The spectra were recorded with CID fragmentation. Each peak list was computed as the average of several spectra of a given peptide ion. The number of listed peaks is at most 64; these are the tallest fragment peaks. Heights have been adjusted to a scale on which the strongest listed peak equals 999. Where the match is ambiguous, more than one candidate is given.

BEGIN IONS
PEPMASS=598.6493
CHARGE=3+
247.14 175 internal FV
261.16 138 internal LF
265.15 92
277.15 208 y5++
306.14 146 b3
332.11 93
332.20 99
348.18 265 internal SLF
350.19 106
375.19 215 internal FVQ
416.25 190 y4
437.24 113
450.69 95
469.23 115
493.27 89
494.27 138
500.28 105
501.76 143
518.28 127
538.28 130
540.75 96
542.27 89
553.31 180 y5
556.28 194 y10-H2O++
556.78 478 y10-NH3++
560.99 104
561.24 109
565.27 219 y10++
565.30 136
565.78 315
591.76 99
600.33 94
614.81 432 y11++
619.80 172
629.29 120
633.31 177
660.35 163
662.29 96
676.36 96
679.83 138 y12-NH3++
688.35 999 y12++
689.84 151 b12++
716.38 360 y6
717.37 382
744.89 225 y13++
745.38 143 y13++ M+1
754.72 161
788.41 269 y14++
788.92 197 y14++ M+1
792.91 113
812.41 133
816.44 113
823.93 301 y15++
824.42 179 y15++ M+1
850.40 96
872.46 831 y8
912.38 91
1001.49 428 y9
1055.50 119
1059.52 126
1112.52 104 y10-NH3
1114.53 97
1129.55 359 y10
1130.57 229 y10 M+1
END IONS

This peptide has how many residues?
16 amino acid residues.

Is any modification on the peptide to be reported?
No, none to report.

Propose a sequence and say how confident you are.
FASLFVQEGVYHVAAR (99%)

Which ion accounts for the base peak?
The identity of the m/z 688.35 peak is y12++: the last 12 residues (FVQEGVYHVAAR), charge 2+.